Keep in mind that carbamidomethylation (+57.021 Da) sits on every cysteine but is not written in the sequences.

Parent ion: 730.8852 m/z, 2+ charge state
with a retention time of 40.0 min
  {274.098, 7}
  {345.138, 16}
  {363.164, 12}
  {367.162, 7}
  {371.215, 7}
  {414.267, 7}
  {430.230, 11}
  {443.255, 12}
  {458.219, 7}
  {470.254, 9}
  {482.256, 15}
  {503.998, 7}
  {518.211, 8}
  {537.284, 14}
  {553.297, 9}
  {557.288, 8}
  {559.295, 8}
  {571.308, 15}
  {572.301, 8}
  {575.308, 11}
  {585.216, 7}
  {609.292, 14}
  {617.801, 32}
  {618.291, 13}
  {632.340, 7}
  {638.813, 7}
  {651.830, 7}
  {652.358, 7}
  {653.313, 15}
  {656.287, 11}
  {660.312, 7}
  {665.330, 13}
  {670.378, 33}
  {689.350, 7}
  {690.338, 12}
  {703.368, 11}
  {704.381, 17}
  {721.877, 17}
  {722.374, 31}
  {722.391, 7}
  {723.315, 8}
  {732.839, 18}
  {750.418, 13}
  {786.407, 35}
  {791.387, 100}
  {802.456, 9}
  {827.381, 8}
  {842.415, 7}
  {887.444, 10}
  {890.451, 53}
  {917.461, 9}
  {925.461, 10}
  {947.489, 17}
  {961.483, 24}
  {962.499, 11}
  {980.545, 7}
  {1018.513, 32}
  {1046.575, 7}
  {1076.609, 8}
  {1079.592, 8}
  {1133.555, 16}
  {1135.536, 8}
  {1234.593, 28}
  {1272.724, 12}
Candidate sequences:
1. LLTDGAVTDVEATR [99%]
Mods: none | Share of listed intensity explained: 53% | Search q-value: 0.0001 | Organism: Homo sapiens | Cleavage: one end was not made by the enzyme | Stretches of unproven order: V10-R14
Annotated peaks: 345.14 is internal TDGA, 443.26 is b4, 482.26 is b5-H2O, 553.30 is b6-H2O, 571.31 is b6, 575.31 is y5, 609.29 is y12-NH3²⁺, 617.80 is y12²⁺, 652.36 is b7-H2O, 665.33 is y13-H2O²⁺, 670.38 is b7, 690.34 is y6, 721.88 is precursor-H2O²⁺, 722.37 is precursor-NH3²⁺, 791.39 is y7, 890.45 is y8, 961.48 is y9, 1018.51 is y10, 1133.56 is y11, 1234.59 is y12

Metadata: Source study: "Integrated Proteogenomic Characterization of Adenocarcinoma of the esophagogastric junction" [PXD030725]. Sample species: Homo sapiens. Conditions of this sample: material: esophagogastric junction tissue. Proteins were digested with trypsin. The data come from autoflex.